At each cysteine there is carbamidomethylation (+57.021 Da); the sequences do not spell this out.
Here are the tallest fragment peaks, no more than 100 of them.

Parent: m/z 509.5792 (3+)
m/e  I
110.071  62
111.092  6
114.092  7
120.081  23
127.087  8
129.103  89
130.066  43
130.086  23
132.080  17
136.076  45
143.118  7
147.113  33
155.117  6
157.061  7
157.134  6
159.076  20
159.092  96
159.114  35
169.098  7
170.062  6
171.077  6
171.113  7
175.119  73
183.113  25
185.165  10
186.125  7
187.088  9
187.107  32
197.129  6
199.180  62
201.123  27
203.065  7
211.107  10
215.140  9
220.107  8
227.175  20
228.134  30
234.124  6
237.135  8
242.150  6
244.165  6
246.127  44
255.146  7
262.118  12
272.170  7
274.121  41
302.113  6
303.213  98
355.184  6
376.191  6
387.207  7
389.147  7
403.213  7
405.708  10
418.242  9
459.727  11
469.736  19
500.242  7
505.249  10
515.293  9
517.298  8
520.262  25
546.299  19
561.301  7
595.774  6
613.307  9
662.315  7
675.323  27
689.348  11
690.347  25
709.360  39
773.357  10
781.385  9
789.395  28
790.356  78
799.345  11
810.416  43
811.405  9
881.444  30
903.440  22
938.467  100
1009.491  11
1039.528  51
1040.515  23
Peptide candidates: {"VSDWTGATYQDKR": "very high, 99%"}
Mods: none | Calculated monoisotopic mass: 1525.7161 Da | Cleavages seen: 10 of 12 | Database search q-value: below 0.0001 | Species: Dreissena polymorpha | Observed mass: 1525.716 Da | Residues whose order the peaks leave open: V1-S2, D3-W4
Peak annotations:
136.076 immonium Y
159.076 internal TG
159.092 immonium W
159.114 a2
169.098 b2-H2O
175.119 y1
187.107 b2
203.065 internal SD
274.121 internal DW-CO
302.113 internal DW
303.213 y2
355.184 y5++
389.147 internal SDW
405.708 y6++
418.242 y3
469.736 y8++
520.262 y9++
546.299 y4
709.360 y5
810.416 y6
881.444 y7
938.467 y8

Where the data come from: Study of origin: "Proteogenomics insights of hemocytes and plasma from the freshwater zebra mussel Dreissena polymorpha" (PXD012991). The sample derives from Dreissena polymorpha. Digestion: trypsin. Recorded on Q Exactive.